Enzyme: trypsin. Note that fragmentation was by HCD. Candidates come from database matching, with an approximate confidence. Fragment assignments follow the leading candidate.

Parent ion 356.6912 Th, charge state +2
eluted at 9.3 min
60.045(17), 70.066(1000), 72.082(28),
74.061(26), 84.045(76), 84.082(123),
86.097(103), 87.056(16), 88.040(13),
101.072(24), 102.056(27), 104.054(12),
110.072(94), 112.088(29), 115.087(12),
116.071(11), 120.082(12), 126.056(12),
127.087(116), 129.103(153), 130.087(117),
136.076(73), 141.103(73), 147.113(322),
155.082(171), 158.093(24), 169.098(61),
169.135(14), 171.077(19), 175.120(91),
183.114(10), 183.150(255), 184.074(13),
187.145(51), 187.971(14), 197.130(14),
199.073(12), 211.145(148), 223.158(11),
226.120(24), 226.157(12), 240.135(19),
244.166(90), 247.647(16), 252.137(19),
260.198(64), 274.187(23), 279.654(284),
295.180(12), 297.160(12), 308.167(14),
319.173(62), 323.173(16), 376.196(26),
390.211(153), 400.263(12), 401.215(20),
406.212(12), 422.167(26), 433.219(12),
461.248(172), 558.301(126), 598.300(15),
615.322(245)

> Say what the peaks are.
ion	m/z
Imm-S	60.045
Imm-P	70.066
Imm-R-NH3	112.088
a2	127.087
PA-CO internal	141.103
b2	155.082
y1-NH3	158.093
PA internal	169.098
y1	175.120
GPA internal	226.120
PAA internal	240.135
b3	252.137
y6++	279.654
y7++	308.167
y3	319.173
b4	323.173
b5-H2O	376.196
y4	390.211
b6-H2O	433.219
y5	461.248
y6	558.301
y7-NH3	598.300
y7	615.322

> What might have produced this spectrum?
1. PGPAAGSR 0.99

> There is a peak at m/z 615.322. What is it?
m/z 615.322 is labelled y7, which refers to the last 7 residues (GPAAGSR), charge 1+.

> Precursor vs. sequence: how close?
A theoretical m/z of 356.6905 puts the error at +2.0 ppm.

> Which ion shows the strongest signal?
m/z 70.066 is labelled Imm-P, which refers to the immonium ion of proline.

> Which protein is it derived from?
Casein kinase II subunit alpha' (CSNK2A2, P19784), residues 2 to 9.